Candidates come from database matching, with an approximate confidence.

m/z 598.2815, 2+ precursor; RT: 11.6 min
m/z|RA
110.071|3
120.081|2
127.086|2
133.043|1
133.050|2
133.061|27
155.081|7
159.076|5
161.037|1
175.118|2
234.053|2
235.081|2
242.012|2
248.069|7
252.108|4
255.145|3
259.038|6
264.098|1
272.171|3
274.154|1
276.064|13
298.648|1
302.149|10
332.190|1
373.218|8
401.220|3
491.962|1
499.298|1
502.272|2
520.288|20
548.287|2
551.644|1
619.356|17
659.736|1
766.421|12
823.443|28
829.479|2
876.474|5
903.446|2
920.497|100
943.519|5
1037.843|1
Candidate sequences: {"DC[+57.0215]PGFVFTPR": "99%"}
Mass error: -0.6 ppm; Share of listed intensity explained: 76%; Backbone bonds with an ion: 8 of 9; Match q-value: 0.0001; Observed mass: 1194.548 Da; Order not shown by the fragments: D1-C2
Peaks accounted for:
m/z 175.118: y1
m/z 272.171: y2
m/z 373.218: y3
m/z 520.288: y4
m/z 619.356: y5
m/z 766.421: y6
m/z 823.443: y7
m/z 920.497: y8
m/z 276.064: b2
m/z 255.145: y2-NH3
m/z 502.272: y4-H2O
m/z 248.069: a2
m/z 127.086: int PG-CO
m/z 155.081: int PG
m/z 302.149: int PGF
m/z 401.220: int PGFV
m/z 548.287: int PGFVF
m/z 120.081: immonium F
m/z 133.043: immonium C(cam)

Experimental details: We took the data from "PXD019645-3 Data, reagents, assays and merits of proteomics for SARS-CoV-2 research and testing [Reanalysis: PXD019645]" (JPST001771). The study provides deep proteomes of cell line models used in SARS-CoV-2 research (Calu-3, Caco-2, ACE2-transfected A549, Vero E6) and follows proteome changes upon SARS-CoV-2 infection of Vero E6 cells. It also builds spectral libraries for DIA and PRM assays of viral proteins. Experimental condition: material: cells. The proteins were cleaved with trypsin. Source instrument: Orbitrap Fusion Lumos.